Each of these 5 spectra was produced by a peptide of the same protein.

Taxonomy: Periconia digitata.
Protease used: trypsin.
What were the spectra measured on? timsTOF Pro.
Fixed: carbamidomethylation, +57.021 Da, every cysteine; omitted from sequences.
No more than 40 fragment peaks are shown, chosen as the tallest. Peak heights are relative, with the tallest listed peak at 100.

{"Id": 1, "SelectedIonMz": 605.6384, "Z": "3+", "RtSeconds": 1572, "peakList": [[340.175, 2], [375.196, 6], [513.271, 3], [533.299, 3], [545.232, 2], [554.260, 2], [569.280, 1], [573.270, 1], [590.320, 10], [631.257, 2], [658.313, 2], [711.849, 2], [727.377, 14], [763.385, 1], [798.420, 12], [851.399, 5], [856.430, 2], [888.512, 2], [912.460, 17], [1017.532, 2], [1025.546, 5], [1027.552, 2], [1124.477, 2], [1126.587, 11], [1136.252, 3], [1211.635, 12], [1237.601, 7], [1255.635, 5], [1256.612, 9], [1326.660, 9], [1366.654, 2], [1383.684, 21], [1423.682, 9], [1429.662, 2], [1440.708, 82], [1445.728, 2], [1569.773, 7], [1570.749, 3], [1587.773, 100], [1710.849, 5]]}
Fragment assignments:
mz,ion
533.299,y5
590.320,y6
727.377,y7
798.420,y8
912.460,y9
1025.546,y10
513.271,y10^2
1126.587,y11
1255.635,y12
1326.660,y13
1383.684,y14
1440.708,y15
1587.773,y16
375.196,b3
1237.601,y12-H2O
1366.654,y14-NH3
1423.682,y15-NH3
711.849,y15-H2O^2
1569.773,y16-H2O
1570.749,y16-NH3
Suggested sequence: NLFGGAETLNAHGSLGTR (prob. 0.99)

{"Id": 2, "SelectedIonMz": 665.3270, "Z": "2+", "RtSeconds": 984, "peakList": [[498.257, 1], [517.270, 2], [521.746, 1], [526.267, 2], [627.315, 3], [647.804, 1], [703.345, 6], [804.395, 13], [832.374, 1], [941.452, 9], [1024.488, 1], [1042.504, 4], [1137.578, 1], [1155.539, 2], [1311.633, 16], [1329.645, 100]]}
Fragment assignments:
mz,ion
517.270,y4
703.345,y5
804.395,y6
941.452,y7
1042.504,y8
526.267,b5
627.315,b6
1155.539,b10
1024.488,y8-H2O
1137.578,y9-H2O
1329.645,parent
Suggested sequence: SSLTHTWINDR (prob. 0.99)

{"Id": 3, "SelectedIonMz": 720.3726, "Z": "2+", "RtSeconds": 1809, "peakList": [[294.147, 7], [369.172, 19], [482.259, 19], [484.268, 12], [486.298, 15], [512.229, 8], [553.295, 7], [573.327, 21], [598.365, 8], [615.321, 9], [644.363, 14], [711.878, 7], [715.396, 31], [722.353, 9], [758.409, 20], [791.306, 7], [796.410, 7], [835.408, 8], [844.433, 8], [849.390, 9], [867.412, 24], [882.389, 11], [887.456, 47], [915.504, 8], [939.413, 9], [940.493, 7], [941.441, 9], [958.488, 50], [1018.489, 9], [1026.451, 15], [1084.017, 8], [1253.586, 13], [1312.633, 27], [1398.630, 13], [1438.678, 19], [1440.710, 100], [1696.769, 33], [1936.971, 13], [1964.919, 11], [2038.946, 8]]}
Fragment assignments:
mz,ion
486.298,y4
573.327,y5
644.363,y6
758.409,y7
887.456,y8
958.488,y9
615.321,y12^2
369.172,b4
482.259,b5
553.295,b6
867.412,b9
940.493,y9-H2O
941.441,y9-NH3
294.147,b3-H2O
849.390,b9-H2O
Suggested sequence: [Gln->pyro-Glu]-QVTGLAENASPTIR (prob. 0.99)

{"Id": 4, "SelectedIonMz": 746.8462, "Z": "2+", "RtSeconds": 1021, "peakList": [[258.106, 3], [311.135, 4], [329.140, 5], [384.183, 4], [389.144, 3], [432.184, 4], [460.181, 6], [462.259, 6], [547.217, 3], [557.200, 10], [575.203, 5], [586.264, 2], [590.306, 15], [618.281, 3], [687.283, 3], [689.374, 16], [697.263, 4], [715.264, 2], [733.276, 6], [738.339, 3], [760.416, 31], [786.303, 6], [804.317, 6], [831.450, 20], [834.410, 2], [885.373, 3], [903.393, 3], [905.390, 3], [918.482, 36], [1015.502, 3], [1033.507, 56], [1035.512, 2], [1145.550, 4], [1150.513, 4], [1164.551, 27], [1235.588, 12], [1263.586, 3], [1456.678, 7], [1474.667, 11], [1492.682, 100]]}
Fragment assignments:
mz,ion
462.259,y4
590.306,y5
689.374,y6
760.416,y7
831.450,y8
918.482,y9
1033.507,y10
1164.551,y11
1235.588,y12
258.106,b3
329.140,b4
460.181,b5
575.203,b6
733.276,b8
804.317,b9
903.393,b10
1015.502,y10-H2O
311.135,b4-H2O
557.200,b6-H2O
715.264,b8-H2O
786.303,b9-H2O
885.373,b10-H2O
432.184,a5
547.217,a6
738.339,parent-NH3^2
1492.682,parent
389.144,int AAMD
Suggested sequence: EGAAMDSAAVQESVK (prob. 0.99)

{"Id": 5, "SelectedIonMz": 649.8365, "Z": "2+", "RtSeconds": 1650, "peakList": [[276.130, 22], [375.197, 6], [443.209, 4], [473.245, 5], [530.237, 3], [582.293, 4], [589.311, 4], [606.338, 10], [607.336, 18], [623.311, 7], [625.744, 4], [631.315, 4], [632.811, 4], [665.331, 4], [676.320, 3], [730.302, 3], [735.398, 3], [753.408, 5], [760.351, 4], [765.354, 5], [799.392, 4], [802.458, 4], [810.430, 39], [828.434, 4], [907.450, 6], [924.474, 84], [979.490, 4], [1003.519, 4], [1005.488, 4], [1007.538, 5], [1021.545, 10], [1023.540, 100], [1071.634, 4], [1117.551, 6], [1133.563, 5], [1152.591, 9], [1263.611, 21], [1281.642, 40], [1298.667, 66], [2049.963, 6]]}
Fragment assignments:
mz,ion
606.338,y6
753.408,y7
810.430,y8
924.474,y9
1023.540,y10
276.130,b2
375.197,b3
589.311,y6-NH3
735.398,y7-H2O
907.450,y9-NH3
676.320,b6-NH3
1298.667,parent
Suggested sequence: FQVNGFASSTLK (prob. 0.99)

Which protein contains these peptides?
Bacterial surface antigen (D15) domain-containing protein (PDIGIT_LOCUS13583, A0A9W4USN4).

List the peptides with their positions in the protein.
NLFGGAETLNAHGSLGTR (170-187), FQVNGFASSTLK (208-219), QVTGLAENASPTIR (255-268), SSLTHTWINDR (277-287), EGAAMDSAAVQESVK (437-451).

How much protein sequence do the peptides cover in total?
Residue count: 70 covered of 508 total (14%).